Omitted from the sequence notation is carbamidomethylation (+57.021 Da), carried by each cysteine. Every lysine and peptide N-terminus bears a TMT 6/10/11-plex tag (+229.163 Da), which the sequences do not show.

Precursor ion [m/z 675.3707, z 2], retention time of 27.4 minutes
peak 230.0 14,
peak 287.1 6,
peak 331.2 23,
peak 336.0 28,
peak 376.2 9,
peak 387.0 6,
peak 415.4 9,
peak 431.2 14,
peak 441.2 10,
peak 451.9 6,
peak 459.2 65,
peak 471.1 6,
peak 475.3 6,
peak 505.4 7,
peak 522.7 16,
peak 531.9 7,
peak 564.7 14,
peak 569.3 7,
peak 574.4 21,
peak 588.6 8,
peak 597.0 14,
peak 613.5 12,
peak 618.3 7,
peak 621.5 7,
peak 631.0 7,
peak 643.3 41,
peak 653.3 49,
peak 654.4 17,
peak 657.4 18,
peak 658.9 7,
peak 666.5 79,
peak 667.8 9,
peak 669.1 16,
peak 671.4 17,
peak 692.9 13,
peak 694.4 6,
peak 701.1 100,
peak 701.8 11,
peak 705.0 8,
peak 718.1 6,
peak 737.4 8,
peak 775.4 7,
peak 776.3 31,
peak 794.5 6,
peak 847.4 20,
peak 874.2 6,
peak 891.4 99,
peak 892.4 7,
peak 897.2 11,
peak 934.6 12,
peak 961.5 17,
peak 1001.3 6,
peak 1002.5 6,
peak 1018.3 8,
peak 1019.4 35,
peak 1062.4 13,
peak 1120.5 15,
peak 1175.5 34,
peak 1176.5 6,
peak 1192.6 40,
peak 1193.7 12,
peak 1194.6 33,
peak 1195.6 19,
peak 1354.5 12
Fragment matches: 574.4 is y5 | 737.4 is y6 +Y | 794.5 is y7 +G | 891.4 is y8 +P | 1019.4 is y9 +Q | 331.2 is b1 +T | 459.2 is b2 +Q | 613.5 is b4 +PG | 776.3 is b5 +Y | 847.4 is b6 +A | 961.5 is b7 +N | 1062.4 is b8 +T | 1175.5 is b9 +L | 441.2 is b2-H2O | 431.2 is a2 | 666.5 is precursor-H2O^2 | 892.4 is y8+i | 1176.5 is b9+i
Peptide candidates: {"TQPGYANTLR": "99%"}
Mods: only the fixed ones
Theoretical neutral mass: 1348.7302 Da
Mass error: -2.5 ppm
Backbone bonds with an ion: 9 of 9
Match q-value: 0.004
Organism: Homo sapiens
Cleavage: one end was not made by the enzyme

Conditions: The sample was prepared from Homo sapiens. Digestion of the proteins employed trypsin. Spectra were recorded on Orbitrap Fusion using CID fragmentation. Fragments were measured at unit resolution, so match them within 0.5 m/z.